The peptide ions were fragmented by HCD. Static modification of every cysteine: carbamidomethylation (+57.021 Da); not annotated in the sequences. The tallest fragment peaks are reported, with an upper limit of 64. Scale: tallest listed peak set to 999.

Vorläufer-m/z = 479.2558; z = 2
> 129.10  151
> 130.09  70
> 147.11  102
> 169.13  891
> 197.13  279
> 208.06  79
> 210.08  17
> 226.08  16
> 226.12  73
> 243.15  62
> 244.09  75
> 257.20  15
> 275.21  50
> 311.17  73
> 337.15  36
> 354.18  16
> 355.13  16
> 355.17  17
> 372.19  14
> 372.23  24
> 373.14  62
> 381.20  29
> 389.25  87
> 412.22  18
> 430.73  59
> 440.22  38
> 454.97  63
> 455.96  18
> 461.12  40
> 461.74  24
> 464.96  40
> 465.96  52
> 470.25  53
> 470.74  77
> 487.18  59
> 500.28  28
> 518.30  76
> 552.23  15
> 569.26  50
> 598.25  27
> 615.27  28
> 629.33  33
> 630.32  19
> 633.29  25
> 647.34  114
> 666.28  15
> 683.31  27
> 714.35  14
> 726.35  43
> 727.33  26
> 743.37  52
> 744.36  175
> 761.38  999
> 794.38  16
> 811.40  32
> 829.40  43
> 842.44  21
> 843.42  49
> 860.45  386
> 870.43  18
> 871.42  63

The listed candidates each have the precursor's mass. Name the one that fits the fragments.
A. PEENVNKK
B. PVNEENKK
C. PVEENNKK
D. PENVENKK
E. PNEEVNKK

B
The counts of b and y ions that match are 8 for A, 15 for B, 11 for C, 10 for D and 8 for E.

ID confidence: 99%
Identified fragments:
ion	m/z
y1	147.11
y2	275.21
y3	389.25
y4	518.30
y5	647.34
y6	761.38
y6++	381.20
y7	860.45
y7++	430.73
b2	197.13
b3	311.17
b4	440.22
b5	569.26
b6	683.31
b7	811.40
y1-H2O	129.10
y1-NH3	130.09
y2-H2O	257.20
y3-NH3	372.23
y4-H2O	500.28
y5-H2O	629.33
y5-NH3	630.32
y6-H2O	743.37
y6-NH3	744.36
y6-H2O++	372.19
y7-H2O	842.44
y7-NH3	843.42
b5-NH3	552.23
b6-NH3	666.28
b7-NH3	794.38
a2	169.13
a4	412.22
precursor-H2O++	470.25
precursor-NH3++	470.74
NE-H2O internal	226.08
NK internal	243.15
NE internal	244.09
NEE-H2O internal	355.13
NEE internal	373.14
NEEN internal	487.18